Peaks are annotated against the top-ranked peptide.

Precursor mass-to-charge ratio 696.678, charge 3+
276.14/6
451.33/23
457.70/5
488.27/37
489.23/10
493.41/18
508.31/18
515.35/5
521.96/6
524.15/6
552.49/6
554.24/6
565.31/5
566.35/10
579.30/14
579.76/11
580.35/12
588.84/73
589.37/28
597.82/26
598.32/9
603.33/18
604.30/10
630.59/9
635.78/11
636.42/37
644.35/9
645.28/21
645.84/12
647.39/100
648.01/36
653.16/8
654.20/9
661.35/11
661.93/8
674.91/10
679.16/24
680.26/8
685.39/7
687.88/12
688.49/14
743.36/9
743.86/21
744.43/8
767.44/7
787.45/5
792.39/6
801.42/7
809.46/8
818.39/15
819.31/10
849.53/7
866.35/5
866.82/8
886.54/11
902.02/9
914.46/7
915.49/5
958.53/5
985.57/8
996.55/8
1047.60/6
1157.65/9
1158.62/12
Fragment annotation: 276.14 (y2 +TR), 488.27 (y4 +PD), 603.33 (y5 +D), 818.39 (y7 +QS), 552.49 (y10++ +GDL), 661.35 (y12++ +FA), 565.31 (b2 +(tmtpro)-FL), 767.44 (b4 +SD), 914.46 (b5 +F), 985.57 (b6 +A), 1157.65 (b8 +GD), 635.78 (b9++ +L), 743.86 (b11++ +QS), 849.53 (b13++ +DP), 886.54 (a5), 489.23 (y4 isotope), 819.31 (y7 isotope)
Call: (tmtpro)-FLSDFAGDLQSDPDTR [very high, 99%]
Chemical formula: C85[13C]7H139N21[15N]2O32
Calculated monoisotopic mass: 2087.0132 Da
Share of listed intensity explained: 22%
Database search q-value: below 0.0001
Taxon: Streptomyces formicae
Precursor neutral mass: 2087.012 Da

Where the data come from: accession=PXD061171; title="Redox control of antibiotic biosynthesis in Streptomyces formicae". Source organism: Streptomyces formicae. The digestion used trypsin. The mass spectrometer used was Orbitrap Eclipse, with CID as the fragmentation method. Fragment tolerance: 0.5 m/z.